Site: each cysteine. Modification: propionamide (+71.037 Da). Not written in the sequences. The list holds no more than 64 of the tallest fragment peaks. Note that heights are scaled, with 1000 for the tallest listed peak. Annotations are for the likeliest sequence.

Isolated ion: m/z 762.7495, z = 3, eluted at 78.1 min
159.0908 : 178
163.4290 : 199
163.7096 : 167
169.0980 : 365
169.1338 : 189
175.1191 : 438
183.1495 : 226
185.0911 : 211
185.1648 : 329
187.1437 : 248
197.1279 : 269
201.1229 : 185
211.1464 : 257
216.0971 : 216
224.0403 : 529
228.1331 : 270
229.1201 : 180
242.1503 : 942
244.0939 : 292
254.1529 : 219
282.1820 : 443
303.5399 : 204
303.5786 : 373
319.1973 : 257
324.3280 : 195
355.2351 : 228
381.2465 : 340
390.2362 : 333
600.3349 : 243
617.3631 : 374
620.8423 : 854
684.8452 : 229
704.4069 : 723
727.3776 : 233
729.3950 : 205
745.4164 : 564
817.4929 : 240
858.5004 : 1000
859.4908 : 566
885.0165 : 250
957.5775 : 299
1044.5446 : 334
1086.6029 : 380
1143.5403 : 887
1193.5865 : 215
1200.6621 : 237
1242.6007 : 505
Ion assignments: 319.1973 = y3 +ATK; 390.2362 = y4 +A; 617.3631 = y6 +NL; 745.4164 = y7 +Q; 858.5004 = y8 +I; 957.5775 = y9 +V; 1086.6029 = y10 +E; 1200.6621 = y11 +N; 242.1503 = b2 +LQ; 355.2351 = b3 +I; 600.3349 = y6-NH3
Likeliest peptide: LQIQSTQSSLNEVIQNLAATK
Posterior probability: 99%
Formula: C97H168N28O35
Monoisotopic mass: 2285.2227 Da
Error: +1.7 ppm
Intensity explained: 29%
Backbone bonds with an ion: 10 of 20
Peptide ends: one end was not made by the enzyme

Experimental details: Sample organism: Bos taurus. Sample details: strain: German Holstein; material: kidney cortex and medulla; medium: total mixed ration, 15% crude protein. Enzyme used for proteolysis: trypsin. Instrument: Q Exactive HF.